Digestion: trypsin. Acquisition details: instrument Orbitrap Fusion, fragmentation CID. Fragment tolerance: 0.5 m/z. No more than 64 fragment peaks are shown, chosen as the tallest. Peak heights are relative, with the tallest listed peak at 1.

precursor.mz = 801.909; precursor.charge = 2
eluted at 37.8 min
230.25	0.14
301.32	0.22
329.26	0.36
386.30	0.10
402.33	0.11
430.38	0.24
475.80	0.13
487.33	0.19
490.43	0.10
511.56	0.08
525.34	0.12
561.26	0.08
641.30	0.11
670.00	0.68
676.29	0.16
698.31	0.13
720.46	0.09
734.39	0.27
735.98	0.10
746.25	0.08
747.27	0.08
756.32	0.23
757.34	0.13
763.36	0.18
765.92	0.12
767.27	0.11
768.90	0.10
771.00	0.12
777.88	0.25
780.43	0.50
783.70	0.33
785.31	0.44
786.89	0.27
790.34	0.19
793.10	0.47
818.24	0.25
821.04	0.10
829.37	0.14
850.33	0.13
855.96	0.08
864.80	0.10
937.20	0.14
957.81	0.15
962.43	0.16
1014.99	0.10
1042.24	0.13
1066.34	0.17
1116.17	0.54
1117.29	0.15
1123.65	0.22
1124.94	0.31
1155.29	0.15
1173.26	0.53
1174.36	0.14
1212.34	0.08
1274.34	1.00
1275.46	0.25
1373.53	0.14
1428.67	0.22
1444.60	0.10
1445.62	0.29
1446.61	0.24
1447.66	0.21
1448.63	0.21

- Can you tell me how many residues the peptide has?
  14 amino acid residues.

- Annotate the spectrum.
  301.32 is a1, 329.26 is b1, 402.33 is a2, 430.38 is b2, 487.33 is b3, 561.26 is y5, 641.30 is b5, 698.31 is b6, 767.27 is b7-18, 785.31 is b7, 793.10 is p-18^2+, 818.24 is y7, 962.43 is y9, 1042.24 is b9, 1116.17 is y11, 1117.29 is y11 isotope, 1155.29 is b10 or y12-18, 1173.26 is y12, 1174.36 is y12 isotope, 1212.34 is b11, 1274.34 is y13, 1275.46 is y13 isotope, 1428.67 is b13

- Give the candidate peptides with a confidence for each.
  (+229.16)-VTGPGGSPC(+57.02)LGSER - near certain, 99%

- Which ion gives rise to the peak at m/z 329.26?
  The ion at m/z 329.26 is b1, corresponding to the first residue (V), charge 1+.

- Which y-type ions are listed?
  y5, y7, y9, y11, y12 and y13.

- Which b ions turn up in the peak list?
  b1, b2, b3, b5, b6, b7, b9, b11 and b13.

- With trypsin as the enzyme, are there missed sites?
  It has none.